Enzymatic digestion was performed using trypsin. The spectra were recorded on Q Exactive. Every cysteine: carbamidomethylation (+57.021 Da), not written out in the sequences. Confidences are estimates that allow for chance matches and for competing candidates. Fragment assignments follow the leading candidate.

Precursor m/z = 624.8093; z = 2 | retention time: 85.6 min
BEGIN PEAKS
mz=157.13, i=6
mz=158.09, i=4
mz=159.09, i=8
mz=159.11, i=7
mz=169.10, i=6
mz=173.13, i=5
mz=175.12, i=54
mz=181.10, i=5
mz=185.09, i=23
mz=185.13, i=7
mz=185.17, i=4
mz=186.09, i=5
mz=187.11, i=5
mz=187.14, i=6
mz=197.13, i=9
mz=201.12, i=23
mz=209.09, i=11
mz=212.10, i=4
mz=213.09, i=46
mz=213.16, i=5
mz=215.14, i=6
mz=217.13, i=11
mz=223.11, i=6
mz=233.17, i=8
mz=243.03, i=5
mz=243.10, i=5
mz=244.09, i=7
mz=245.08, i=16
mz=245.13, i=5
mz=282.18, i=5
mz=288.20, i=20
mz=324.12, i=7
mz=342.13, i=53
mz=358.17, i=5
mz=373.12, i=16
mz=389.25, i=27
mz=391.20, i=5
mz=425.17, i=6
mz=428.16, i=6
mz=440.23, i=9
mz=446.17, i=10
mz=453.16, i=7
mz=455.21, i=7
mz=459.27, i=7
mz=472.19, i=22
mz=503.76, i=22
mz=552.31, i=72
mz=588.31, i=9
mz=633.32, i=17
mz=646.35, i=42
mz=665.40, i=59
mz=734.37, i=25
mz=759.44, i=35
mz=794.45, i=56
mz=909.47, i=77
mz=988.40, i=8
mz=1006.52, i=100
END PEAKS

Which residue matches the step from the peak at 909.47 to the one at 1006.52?
Gap of 97.05 observed, consistent with residue mass 97.05 for proline (P).

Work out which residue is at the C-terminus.
Residue: arginine (R).

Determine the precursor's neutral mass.
The neutral mass is 1247.604 Da, from (m/z − 1.00728) × 2.

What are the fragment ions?
y1-NH3 at 158.09 | y1 at 175.12 | int PD-CO at 185.09 | int TL-CO at 187.14 | int TL-H2O at 197.13 | int PD at 213.09 | int TL at 215.14 | b2 at 243.10 | int DE at 245.08 | y2 at 288.20 | int EPD-H2O at 324.12 | int EPD at 342.13 | y3 at 389.25 | int PDEL at 455.21 | y8^2 at 503.76 | y4 at 552.31 | y5 at 665.40 | y6 at 794.45 | y7 at 909.47 | y8 at 1006.52

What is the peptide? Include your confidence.
#1 [Acetyl]-AEPDELYTLR, 99%

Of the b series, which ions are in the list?
b2.

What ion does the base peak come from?
You are looking at y8 at m/z 1006.52, which corresponds to the last 8 residues (PDELYTLR), charge 1+.

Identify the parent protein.
Coatomer subunit epsilon (COP6, B8BXY9, Thalassiosira pseudonana), residues 2 to 11.